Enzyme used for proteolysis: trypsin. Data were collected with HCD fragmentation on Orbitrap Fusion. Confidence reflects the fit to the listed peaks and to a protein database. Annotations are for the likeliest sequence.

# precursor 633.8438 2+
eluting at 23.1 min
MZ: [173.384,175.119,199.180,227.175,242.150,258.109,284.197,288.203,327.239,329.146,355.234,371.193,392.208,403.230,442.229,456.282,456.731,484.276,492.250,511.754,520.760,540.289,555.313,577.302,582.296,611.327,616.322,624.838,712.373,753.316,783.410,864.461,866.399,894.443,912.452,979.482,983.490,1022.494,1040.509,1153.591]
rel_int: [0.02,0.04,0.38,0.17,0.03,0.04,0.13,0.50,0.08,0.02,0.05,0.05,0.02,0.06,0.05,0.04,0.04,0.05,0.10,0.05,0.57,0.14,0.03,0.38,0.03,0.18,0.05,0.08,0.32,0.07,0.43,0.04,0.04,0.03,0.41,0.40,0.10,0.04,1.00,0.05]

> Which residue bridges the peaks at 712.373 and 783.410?
The distance between the peaks is 71.037, which fits the residue mass of alanine (A), 71.037.

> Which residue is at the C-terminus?
Arginine, R.

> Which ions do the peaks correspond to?
175.119: y(1); 288.203: y(2); 403.230: y(3); 540.289: y(4); 611.327: y(5); 712.373: y(6); 783.410: y(7); 392.208: y(7)++; 912.452: y(8); 456.731: y(8)++; 983.490: y(9); 492.250: y(9)++; 1040.509: y(10); 520.760: y(10)++; 1153.591: y(11); 577.302: y(11)++; 227.175: b(2); 284.197: b(3); 355.234: b(4); 484.276: b(5); 555.313: b(6); 864.461: b(9); 979.482: b(10); 894.443: y(8)-H2O; 1022.494: y(10)-H2O; 511.754: y(10)-H2O++; 199.180: a(2); 327.239: a(4); 456.282: a(5); 624.838: precursor-H2O++; 242.150: int LGA; 258.109: int GAE; 329.146: int GAEA; 371.193: int LGAE

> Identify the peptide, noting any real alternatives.
LLGAEATAHDIR
Confidence: very strong

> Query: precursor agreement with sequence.
The computed m/z is 633.8437; the error is therefore +0.2 ppm.

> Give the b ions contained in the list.
b2, b3, b4, b5, b6, b9 and b10.